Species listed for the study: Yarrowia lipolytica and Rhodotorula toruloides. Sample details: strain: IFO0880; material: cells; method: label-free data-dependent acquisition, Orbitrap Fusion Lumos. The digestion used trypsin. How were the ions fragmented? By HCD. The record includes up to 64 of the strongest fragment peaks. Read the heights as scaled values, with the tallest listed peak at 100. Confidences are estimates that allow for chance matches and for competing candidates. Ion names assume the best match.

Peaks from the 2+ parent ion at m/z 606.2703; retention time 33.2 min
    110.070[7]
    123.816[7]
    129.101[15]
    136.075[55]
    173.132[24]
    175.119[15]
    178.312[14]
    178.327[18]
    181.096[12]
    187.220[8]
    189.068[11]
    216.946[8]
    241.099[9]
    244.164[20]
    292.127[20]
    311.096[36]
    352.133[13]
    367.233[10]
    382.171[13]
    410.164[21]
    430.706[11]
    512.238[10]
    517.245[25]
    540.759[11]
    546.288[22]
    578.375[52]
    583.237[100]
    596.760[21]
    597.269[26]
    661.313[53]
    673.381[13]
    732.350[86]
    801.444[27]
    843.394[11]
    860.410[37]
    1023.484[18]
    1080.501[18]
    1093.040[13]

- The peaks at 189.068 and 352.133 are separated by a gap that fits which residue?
  The residue mass of tyrosine (Y) is 163.063, which matches the gap of 163.065.

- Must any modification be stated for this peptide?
  No, none.

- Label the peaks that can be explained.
  136.075 [immonium Y] | 175.119 [y1] | 189.068 [b2] | 292.127 [int. YQ] | 352.133 [b3] | 430.706 [y7²⁺] | 512.238 [y8²⁺] | 540.759 [y9²⁺] | 546.288 [y4] | 597.269 [prec-H2O²⁺] | 661.313 [y5] | 732.350 [y6] | 843.394 [y7-NH3] | 860.410 [y7] | 1023.484 [y8] | 1080.501 [y9]

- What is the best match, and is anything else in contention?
  MGYQADELER
Estimated confidence: confident

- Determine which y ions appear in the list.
  y1, y4, y5, y6, y7, y8 and y9.

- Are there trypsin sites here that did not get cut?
  None were missed.

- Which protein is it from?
  Phosphotransferase (Rt10032_c09g3772, A0A511KIM7, Rhodotorula toruloides), residues 252 to 261 (other genes whose proteins hold it: 2).